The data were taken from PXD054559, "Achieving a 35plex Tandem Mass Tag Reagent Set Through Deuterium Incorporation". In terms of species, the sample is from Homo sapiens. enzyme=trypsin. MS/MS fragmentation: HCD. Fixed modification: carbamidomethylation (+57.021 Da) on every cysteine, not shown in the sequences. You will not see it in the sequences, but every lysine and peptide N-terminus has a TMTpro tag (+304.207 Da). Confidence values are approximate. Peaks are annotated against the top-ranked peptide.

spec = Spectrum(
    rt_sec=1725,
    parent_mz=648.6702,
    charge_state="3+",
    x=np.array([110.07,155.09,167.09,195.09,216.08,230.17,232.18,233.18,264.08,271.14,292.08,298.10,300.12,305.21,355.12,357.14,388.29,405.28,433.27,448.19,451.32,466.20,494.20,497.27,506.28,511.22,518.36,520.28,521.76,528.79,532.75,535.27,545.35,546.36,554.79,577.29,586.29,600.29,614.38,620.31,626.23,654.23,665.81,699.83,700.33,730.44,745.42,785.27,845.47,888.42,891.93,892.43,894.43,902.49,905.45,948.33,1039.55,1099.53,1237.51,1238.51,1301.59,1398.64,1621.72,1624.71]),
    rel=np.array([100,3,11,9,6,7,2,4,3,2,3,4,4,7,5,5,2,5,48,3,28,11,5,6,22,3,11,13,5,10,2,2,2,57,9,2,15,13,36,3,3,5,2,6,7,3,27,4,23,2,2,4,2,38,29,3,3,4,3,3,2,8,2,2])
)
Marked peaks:
110.07  imm. H
167.09  internal GH-CO
195.09  internal GH
264.08  internal CM-CO
292.08  internal CM
298.10  internal HC
300.12  internal PSD
305.21  intact tag
355.12  internal GHC
357.14  internal PSDG
405.28  a1
433.27  b1
451.32  y1
494.20  internal PSDGH
518.36  a2
520.28  b7++
521.76  y5++
546.36  b2
600.29  b8++
614.38  y2
654.23  internal PSDGHC
665.81  b9++
699.83  y9++
700.33  y9++ isotope
730.44  b4
745.42  y3
845.47  b5
888.42  y4-NH3
902.49  b6
905.45  y4
1039.55  b7
1099.53  y6
1301.59  y8
1398.64  y9
Proposed sequence: QIPSDGHCMYK
Chance of being right: 0.99
Not ruled out: none
Mods: only the fixed ones
Chemical formula: C72[13C]14H136N18[15N]4O24S2
Theoretical neutral mass: 1942.9890 Da
Precursor error: -0.1 ppm
Bonds covered: 10 of 10
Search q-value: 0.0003
Protein: Deubiquitinase OTUD6B (OTUD6B, Q8N6M0)
Position in protein: 151-161
Protein's organism: Homo sapiens
Order not fixed by the main ion series: none